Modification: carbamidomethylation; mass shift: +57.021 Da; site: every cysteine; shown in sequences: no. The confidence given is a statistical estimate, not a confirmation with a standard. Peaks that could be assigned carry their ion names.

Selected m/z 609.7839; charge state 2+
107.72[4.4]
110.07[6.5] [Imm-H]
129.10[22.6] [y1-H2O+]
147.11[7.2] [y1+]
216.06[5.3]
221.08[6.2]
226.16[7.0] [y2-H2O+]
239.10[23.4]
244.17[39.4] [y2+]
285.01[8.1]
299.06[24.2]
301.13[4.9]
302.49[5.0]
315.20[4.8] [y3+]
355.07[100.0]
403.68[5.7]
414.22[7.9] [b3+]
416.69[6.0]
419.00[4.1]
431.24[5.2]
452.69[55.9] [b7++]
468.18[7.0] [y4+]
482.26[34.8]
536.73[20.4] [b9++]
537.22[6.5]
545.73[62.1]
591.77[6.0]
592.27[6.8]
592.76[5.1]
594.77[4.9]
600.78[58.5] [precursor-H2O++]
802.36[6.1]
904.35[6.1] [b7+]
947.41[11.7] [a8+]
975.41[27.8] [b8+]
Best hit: IYHSHIDAPK with a calcium ion in place of two protons (+37.947 Da) (unlocalised), probable
Source protein: Ceruloplasmin (CP, P00450)
Measured neutral mass: 1217.553 Da

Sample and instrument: The sample under study is from Homo sapiens. Plasma depleted of six abundant proteins (Hu6 affinity cartridge), short SDS-PAGE migration, single band excised, trypsin digestion, label-free LC-MS/MS on Q Exactive HF. The sample: material: depleted plasma; time: baseline; treatment: none (pre-treatment); clinical group: axial spondyloarthritis, responder. Proteins were cut into peptides with trypsin. Mass spectrometer used: Q Exactive HF.